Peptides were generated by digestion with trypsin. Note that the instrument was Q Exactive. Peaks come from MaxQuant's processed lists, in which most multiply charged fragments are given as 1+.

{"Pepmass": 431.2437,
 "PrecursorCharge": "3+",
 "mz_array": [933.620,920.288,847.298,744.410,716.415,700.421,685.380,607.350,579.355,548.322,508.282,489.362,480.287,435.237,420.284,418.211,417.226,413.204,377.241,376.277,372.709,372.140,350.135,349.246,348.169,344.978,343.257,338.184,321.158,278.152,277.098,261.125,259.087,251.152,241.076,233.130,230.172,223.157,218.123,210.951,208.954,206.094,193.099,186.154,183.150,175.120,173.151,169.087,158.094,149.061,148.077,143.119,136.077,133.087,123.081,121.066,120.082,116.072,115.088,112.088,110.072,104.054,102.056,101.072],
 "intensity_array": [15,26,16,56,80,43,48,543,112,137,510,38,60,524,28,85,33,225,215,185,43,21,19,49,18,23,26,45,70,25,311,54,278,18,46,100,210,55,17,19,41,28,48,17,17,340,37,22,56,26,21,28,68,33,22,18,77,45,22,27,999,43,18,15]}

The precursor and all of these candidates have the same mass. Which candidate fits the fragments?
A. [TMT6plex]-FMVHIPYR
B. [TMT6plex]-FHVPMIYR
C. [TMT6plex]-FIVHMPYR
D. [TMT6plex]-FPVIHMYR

Answer A: [TMT6plex]-FMVHIPYR.

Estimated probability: 99%
Peak assignments:
175.120  y1
338.184  y2
435.237  y3
218.123  y3²⁺
548.322  y4
685.380  y5
377.241  b1
508.282  b2
607.350  b3
744.410  b4
372.709  b4²⁺
158.094  y1-NH3
321.158  y2-NH3
417.226  y3-H2O
418.211  y3-NH3
349.246  a1
480.287  a2
579.355  a3
716.415  a4
223.157  internal HI-CO
233.130  internal PY-CO
251.152  internal HI
261.125  internal PY
104.054  imm M
110.072  imm H
112.088  imm R-NH3
120.082  imm F
136.077  imm Y
230.172  whole tag